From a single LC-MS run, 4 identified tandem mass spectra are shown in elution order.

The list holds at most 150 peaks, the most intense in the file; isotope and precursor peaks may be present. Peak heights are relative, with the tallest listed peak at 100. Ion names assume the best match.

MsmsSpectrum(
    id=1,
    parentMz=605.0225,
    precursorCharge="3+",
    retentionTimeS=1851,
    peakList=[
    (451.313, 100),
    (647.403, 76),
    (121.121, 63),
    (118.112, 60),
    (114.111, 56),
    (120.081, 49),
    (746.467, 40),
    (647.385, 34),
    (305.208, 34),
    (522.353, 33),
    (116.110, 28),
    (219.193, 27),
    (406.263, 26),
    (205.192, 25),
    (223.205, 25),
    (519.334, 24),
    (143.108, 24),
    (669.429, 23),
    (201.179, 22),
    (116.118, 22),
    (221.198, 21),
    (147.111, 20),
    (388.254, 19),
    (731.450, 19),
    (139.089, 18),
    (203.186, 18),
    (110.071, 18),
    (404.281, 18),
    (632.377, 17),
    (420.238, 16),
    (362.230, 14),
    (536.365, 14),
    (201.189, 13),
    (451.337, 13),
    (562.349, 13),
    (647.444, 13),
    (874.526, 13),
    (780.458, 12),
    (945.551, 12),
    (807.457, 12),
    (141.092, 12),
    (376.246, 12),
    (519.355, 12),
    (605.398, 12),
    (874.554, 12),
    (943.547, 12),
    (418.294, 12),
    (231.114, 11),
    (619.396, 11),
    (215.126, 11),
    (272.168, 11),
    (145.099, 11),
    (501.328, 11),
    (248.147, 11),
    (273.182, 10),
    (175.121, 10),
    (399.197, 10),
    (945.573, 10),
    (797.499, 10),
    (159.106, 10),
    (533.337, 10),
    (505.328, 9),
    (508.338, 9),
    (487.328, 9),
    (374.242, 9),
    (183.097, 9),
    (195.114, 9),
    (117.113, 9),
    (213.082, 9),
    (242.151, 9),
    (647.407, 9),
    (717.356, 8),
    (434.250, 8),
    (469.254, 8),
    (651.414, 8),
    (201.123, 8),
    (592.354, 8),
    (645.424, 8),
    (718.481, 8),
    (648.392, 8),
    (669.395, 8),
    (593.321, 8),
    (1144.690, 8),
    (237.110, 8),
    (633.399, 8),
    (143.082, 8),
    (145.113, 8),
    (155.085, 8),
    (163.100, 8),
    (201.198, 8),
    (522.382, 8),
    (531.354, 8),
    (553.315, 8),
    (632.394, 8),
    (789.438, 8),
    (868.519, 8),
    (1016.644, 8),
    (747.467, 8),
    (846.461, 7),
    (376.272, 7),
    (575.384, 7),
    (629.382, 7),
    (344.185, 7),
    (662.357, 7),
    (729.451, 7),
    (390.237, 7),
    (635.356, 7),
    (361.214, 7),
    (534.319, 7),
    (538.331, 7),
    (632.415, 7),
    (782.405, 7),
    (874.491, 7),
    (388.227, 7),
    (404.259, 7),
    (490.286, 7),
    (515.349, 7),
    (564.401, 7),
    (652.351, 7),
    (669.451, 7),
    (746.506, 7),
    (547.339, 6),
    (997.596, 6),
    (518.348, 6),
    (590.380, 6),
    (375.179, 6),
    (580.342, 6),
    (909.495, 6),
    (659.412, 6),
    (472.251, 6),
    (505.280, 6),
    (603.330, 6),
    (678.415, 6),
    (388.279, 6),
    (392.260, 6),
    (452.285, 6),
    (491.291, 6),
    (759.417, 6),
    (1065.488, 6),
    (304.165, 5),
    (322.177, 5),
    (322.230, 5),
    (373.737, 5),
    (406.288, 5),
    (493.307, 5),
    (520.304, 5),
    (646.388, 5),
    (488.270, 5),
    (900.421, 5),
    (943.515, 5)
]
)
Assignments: 451.313 (y1 +K[iTRAQ8plex]) | 522.353 (y2 +A) | 669.429 (y3 +F) | 868.519 (y5 +AQ) | 534.319 (y7++ +QA) | 406.263 (b1 +[iTRAQ8plex]-T) | 647.403 (b3 +LQ) | 746.467 (b4 +V) | 874.526 (b5 +Q) | 945.573 (b6 +A) | 505.328 (y2-NH3) | 651.414 (y3-H2O) | 780.458 (y4-NH3) | 501.328 (b2-H2O) | 629.382 (b3-H2O) | 729.451 (b4-NH3) | 718.481 (a4) | 399.197 (internal QAAQ) | 114.111 (tag reporter) | 116.110 (tag reporter) | 116.118 (tag reporter) | 117.113 (tag reporter) | 118.112 (tag reporter) | 121.121 (tag reporter) | 747.467 (b4 M+1)
Call: [iTRAQ8plex]-TLQVQAAQFAK[iTRAQ8plex]
Estimated confidence: 99%
Formula: C68[13C]14H137N21[15N]2O22 | Theoretical neutral mass: 1812.0719 Da | Species: Felis catus

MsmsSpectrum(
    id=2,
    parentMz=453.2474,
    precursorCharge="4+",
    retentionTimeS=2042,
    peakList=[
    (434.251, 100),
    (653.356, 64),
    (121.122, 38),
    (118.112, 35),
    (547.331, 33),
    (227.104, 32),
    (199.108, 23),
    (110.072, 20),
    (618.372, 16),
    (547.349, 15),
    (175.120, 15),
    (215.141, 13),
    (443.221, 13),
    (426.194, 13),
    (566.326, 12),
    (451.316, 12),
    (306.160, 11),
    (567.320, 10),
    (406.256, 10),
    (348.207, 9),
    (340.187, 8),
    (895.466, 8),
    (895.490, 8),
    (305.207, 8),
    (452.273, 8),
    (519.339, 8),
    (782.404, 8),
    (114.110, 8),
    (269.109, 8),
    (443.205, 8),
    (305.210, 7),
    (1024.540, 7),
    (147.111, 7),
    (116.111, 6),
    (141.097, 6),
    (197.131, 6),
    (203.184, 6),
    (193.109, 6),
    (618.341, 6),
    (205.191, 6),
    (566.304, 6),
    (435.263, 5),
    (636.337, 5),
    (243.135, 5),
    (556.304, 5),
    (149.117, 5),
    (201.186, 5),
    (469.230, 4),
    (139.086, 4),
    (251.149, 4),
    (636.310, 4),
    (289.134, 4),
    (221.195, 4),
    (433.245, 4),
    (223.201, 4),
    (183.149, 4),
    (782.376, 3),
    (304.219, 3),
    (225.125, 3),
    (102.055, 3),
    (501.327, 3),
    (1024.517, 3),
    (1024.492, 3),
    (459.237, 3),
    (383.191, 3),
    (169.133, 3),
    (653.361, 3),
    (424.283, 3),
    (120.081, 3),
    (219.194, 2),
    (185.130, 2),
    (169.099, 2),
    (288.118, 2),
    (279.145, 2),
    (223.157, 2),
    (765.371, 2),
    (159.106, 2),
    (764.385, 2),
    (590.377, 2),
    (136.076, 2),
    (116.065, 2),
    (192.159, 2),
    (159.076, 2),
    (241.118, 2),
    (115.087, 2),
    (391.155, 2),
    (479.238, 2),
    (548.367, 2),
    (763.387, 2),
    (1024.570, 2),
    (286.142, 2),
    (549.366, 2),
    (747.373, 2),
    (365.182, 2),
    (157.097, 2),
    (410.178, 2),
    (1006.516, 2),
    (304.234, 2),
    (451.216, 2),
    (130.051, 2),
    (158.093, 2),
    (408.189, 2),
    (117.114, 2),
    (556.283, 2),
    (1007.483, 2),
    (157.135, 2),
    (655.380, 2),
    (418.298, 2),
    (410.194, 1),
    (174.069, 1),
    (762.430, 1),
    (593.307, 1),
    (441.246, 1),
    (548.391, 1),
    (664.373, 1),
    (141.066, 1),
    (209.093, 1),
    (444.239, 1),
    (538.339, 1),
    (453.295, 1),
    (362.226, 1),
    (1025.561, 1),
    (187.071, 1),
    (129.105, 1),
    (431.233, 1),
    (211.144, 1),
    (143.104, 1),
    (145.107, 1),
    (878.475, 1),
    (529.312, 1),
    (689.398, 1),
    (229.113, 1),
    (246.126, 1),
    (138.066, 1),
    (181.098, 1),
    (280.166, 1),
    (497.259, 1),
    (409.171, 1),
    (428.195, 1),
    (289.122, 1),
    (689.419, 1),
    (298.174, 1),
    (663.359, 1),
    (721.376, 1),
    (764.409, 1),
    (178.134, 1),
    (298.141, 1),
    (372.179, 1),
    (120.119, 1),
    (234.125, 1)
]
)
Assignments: 175.120 (y1 +R) | 306.160 (y2 +M) | 443.221 (y3 +H) | 556.304 (y4 +L) | 653.356 (y5 +P) | 782.404 (y6 +E) | 895.490 (y7 +L) | 1024.517 (y8 +E) | 434.251 (b1 +[iTRAQ8plex]-E) | 547.331 (b2 +I) | 618.372 (b3 +A) | 689.419 (b4 +A) | 158.093 (y1-NH3) | 289.134 (y2-NH3) | 426.194 (y3-NH3) | 636.337 (y5-NH3) | 764.385 (y6-H2O) | 765.371 (y6-NH3) | 383.191 (y6-NH3++) | 1006.516 (y8-H2O) | 1007.483 (y8-NH3) | 406.256 (a1) | 519.339 (a2) | 590.377 (a3) | 157.135 (internal IA-CO) | 169.099 (internal AP) | 183.149 (internal PL-CO) | 185.130 (internal IA) | 199.108 (internal PE-CO) | 209.093 (internal PE-H2O) | 211.144 (internal PL) | 215.141 (internal EL-CO) | 223.157 (internal LH-CO) | 225.125 (internal EL-H2O) | 227.104 (internal PE) | 243.135 (internal EL) | 251.149 (internal LH) | 269.109 (internal HM) | 298.141 (internal APE) | 340.187 (internal PEL) | 348.207 (internal PLH) | 372.179 (internal ELE) | 469.230 (internal PELE) | 102.055 (Imm-E) | 110.072 (Imm-H) | 114.110 (tag reporter) | 116.111 (tag reporter) | 117.114 (tag reporter) | 118.112 (tag reporter) | 120.119 (tag reporter) | 121.122 (tag reporter)
Call: [iTRAQ8plex]-EIAAPELEPLHMR
Estimated confidence: 99%
Formula: C73[13C]7H132N21[15N]O23S | Theoretical neutral mass: 1808.9762 Da | Species: Felis catus

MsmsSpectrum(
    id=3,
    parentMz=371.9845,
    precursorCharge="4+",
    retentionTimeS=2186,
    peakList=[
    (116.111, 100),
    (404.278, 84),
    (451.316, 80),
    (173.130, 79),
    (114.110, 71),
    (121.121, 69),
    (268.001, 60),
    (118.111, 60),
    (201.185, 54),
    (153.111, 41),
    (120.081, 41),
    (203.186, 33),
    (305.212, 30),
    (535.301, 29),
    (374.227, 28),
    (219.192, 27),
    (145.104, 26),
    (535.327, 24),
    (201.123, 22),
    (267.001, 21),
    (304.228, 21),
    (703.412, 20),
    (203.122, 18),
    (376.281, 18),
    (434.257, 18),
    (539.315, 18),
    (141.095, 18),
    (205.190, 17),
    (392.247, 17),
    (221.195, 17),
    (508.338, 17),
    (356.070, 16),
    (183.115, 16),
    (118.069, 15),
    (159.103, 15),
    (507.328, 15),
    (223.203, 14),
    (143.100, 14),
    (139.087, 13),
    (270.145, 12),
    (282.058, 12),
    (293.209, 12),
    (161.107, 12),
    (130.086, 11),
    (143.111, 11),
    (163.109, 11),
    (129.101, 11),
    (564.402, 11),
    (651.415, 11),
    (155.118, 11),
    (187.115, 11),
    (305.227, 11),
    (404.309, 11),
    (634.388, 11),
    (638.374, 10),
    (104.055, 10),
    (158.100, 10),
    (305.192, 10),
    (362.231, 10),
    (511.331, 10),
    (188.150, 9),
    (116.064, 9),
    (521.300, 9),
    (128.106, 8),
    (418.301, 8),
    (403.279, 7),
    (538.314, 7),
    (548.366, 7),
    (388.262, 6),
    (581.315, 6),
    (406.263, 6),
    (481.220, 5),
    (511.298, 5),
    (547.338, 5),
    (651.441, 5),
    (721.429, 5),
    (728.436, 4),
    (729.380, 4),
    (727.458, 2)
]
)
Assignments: 451.316 (y1 +K[iTRAQ8plex]) | 564.402 (y2 +L) | 651.441 (y3 +S) | 404.278 (b1 +[iTRAQ8plex]-V) | 535.327 (b2 +M) | 634.388 (b3 +V) | 721.429 (b4 +S) | 703.412 (b4-H2O) | 376.281 (a1) | 507.328 (a2) | 104.055 (Imm-M) | 305.212 (tag ion) | 114.110 (tag reporter) | 116.111 (tag reporter) | 118.111 (tag reporter) | 121.121 (tag reporter)
Call: [iTRAQ8plex]-VMVSISLK[iTRAQ8plex]
Estimated confidence: 99%
Formula: C53[13C]14H121N15[15N]2O17S | Theoretical neutral mass: 1483.9257 Da | Species: Felis catus

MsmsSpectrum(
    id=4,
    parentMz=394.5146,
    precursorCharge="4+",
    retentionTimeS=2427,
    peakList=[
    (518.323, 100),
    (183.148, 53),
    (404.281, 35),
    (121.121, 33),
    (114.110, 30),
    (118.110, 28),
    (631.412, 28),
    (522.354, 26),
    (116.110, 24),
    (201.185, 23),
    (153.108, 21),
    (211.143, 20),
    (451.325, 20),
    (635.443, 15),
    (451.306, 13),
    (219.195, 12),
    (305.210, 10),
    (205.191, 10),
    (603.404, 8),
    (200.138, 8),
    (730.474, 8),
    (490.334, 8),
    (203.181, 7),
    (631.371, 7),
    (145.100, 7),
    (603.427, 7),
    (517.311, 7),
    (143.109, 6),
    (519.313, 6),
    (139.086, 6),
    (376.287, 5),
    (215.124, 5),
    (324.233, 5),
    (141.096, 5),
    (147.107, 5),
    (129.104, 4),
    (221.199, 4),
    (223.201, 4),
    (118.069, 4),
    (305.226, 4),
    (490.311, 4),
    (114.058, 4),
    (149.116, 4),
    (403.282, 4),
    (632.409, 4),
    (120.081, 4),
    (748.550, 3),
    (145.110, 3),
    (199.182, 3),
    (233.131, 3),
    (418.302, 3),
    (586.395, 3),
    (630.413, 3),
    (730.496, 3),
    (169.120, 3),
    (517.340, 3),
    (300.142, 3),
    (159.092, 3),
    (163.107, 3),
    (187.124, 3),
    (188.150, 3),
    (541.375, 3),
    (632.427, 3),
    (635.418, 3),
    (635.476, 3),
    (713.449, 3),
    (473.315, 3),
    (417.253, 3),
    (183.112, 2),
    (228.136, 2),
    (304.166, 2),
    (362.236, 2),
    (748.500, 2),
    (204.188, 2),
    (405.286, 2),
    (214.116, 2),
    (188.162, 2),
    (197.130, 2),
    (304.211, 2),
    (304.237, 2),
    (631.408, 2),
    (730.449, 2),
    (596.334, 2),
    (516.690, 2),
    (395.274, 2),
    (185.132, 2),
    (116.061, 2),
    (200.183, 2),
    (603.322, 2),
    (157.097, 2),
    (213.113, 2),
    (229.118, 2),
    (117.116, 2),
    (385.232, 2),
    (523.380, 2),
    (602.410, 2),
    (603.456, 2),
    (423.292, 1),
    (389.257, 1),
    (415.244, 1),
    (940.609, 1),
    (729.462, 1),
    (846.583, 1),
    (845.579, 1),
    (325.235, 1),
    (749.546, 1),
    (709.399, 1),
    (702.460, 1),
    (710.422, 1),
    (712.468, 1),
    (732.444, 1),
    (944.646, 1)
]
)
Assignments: 451.325 (y1 +K[iTRAQ8plex]) | 522.354 (y2 +A) | 635.443 (y3 +I) | 845.579 (y5 +PL) | 423.292 (y5++) | 944.646 (y6 +V) | 586.395 (y8++ +NI) | 404.281 (b1 +[iTRAQ8plex]-V) | 518.323 (b2 +N) | 631.408 (b3 +I) | 730.474 (b4 +V) | 940.609 (b6 +PL) | 712.468 (b4-H2O) | 713.449 (b4-NH3) | 376.287 (a1) | 490.334 (a2) | 603.404 (a3) | 114.110 (tag reporter) | 116.110 (tag reporter) | 117.116 (tag reporter) | 118.110 (tag reporter) | 121.121 (tag reporter) | 405.286 (b1 M+1) | 846.583 (y5 M+1)
Call: [iTRAQ8plex]-VNIVPLIAK[iTRAQ8plex]
Estimated confidence: 90%
Runners-up: [iTRAQ8plex]-VNIVPILAK[iTRAQ8plex] - 10%
These differ only by I and L, which have the same mass.
Formula: C60[13C]14H131N17[15N]2O17 | Theoretical neutral mass: 1574.0381 Da

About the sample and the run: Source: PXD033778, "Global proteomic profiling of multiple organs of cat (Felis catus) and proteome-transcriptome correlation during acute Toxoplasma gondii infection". Sampled organism(s): Felis catus. Conditions of this sample: time: 7 days post-infection. Digested with trypsin. Spectra from TripleTOF 5600.